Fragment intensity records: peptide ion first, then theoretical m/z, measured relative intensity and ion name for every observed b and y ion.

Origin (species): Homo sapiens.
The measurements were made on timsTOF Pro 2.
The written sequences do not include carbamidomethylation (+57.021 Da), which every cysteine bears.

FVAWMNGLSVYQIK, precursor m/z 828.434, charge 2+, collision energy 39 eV
247.14	44	b2+
260.20	49	y2+
318.18	72	b3+
388.26	54	y3+
504.26	46	b4+
551.32	55	y4+
635.30	34	b5+
650.39	5	y5+
737.42	32	y6+
749.34	23	b6+
806.37	12	b7+
850.50	12	y7+
907.52	31	y8+
919.45	32	b8+
1006.48	22	b9+
1021.57	64	y9+
1105.55	34	b10+
1152.61	100	y10+
1338.69	12	y11+
1409.72	41	y12+
1508.79	13	y13+

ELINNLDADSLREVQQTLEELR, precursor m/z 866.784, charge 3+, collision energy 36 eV
243.13	100	b2+
288.20	90	y2+
470.26	45	b4+
584.30	53	b5+
697.39	29	b6+
760.42	41	y6+
812.41	31	b7+
893.97	53	y15++
951.48	66	y16++
1008.02	44	y17++
1115.61	58	y9+
1122.07	39	y19++
1178.61	33	y20++
1235.15	36	y21++

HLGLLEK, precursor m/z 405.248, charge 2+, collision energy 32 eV
251.15	100	b2+
308.17	23	b3+
389.24	26	y3+
421.26	28	b4+
502.32	30	y4+
534.34	11	b5+
559.34	28	y5+
672.43	33	y6+

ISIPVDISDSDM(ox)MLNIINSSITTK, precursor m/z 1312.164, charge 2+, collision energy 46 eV
314.21	19	b3+
349.21	65	y3+
625.36	72	b6+
636.36	100	y6+
750.40	77	y7+
940.50	8	b9+
1090.61	39	y10+
1289.59	22	b12+
1420.63	25	b13+

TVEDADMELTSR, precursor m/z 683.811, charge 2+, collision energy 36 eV
330.17	99	b3+
363.20	53	y3+
445.19	80	b4+
476.28	26	y4+
605.33	40	y5+
631.26	64	b6+
736.37	59	y6+
851.39	92	y7+
922.43	100	y8+
1037.46	86	y9+
1166.50	52	y10+

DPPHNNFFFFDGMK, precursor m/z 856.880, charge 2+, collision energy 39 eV
213.09	100	b2+
335.17	49	y3+
450.20	45	y4+
561.24	16	b5+
597.27	60	y5+
744.34	23	y6+
969.42	56	b8+
1038.48	30	y8+
1152.52	8	y9+
1266.56	24	y10+
1378.59	37	b11+
1500.67	64	y12+

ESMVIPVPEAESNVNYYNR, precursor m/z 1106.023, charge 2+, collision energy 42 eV
348.12	100	b3+
447.19	81	b4+
560.27	49	b5+
657.33	48	b6+
756.40	33	b7+
828.40	37	y6+
942.44	54	y7+
982.49	20	b9+
1455.65	31	y12+
1651.77	24	y14+

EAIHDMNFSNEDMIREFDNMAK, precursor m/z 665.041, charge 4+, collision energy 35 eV
201.09	28	b2+
218.15	5	y2+
406.17	44	b7++
463.23	30	y4+
505.74	34	y8++
523.22	33	b9++
562.28	21	y9++
566.26	34	b5+
578.26	52	y5+
627.80	100	y10++
685.32	41	y11++
697.30	32	b6+
749.84	43	y12++
806.86	42	y13++
811.34	48	b7+
850.37	80	y14++
923.91	5	y15++
958.41	36	b8+
1045.44	24	b9+
1097.96	22	b18++
1159.48	30	b10+